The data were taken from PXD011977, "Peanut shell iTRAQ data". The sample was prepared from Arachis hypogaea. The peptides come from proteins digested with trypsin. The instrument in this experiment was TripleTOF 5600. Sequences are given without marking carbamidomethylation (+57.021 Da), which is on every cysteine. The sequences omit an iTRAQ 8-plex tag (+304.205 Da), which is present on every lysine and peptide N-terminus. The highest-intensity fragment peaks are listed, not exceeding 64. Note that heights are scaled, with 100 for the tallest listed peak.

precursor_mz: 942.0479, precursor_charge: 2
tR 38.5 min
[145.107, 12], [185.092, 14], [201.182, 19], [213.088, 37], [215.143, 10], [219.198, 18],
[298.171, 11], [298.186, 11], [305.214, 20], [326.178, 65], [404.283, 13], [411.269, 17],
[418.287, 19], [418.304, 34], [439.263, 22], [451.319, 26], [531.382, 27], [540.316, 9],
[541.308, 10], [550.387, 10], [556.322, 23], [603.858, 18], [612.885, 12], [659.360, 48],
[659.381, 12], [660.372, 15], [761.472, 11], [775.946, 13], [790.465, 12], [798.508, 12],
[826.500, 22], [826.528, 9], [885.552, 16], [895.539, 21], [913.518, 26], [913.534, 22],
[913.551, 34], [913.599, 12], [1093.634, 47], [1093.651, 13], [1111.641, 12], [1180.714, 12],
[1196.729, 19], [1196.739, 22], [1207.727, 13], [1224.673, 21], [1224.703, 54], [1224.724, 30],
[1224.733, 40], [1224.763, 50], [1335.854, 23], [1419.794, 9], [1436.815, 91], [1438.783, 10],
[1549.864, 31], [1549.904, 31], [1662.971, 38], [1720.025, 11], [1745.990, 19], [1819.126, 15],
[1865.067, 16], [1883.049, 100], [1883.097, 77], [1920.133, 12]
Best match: IIGTHSPTIPDILTT (confident)
Formula: C78[13C]7H143N20[15N]O26 | Precursor error: +5.0 ppm | Bond coverage: 9 of 14 | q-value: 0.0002 | Neutral mass: 1882.081 Da
Annotated peaks: tag ion (305.214), b1+ (418.304), b2+ (531.382), b8++ (556.322), b9-H2O++ (603.858), y6+ (659.360), a5+ (798.508), b5+ (826.500), b6-H2O+ (895.539), b6+ (913.534), b8-H2O+ (1093.634), b8+ (1111.641), a9+ (1196.729), b9+ (1224.724), b11+ (1436.815), b12+ (1549.904), b13+ (1662.971), b14-H2O+ (1745.990)